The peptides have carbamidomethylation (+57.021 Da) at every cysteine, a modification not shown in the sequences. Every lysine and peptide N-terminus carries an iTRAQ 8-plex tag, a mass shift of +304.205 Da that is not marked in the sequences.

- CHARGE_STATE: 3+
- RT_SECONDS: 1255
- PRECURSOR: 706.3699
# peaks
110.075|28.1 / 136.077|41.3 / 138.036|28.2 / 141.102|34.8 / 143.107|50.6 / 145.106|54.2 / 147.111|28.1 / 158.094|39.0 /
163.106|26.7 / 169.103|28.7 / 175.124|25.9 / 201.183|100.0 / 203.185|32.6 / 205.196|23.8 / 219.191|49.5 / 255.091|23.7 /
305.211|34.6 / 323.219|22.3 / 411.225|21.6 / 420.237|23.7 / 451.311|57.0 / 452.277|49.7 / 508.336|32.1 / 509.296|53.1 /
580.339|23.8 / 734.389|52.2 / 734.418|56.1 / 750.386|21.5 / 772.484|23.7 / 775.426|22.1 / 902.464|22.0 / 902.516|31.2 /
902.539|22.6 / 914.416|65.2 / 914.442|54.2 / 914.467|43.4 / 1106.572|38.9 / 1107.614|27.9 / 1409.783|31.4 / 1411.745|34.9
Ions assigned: 158.094 [y1-NH3], 305.211 [tag ion], 452.277 [b1], 509.296 [b2], 734.418 [b4], 902.516 [b6], 914.442 [y8]
Top hit: FGPQPAMAVPPAQQMSR
Match probability: 0.90
Modifications: only the fixed ones
Chemical formula: C86[13C]7H149N26[15N]O25S2
Monoisotopic mass: 2116.0865 Da
Error: +0.7 ppm
Intensity explained: 21%
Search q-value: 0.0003
Precursor neutral mass: 2116.088 Da

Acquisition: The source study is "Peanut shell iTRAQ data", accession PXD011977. The sample under study is from Arachis hypogaea. Recorded for this sample: run type: fraction series; material: shell; extract: high-pH reversed-phase peptide fraction; itraq channels: mixed treatment conditions. Cleaved with trypsin. Which instrument? TripleTOF 5600.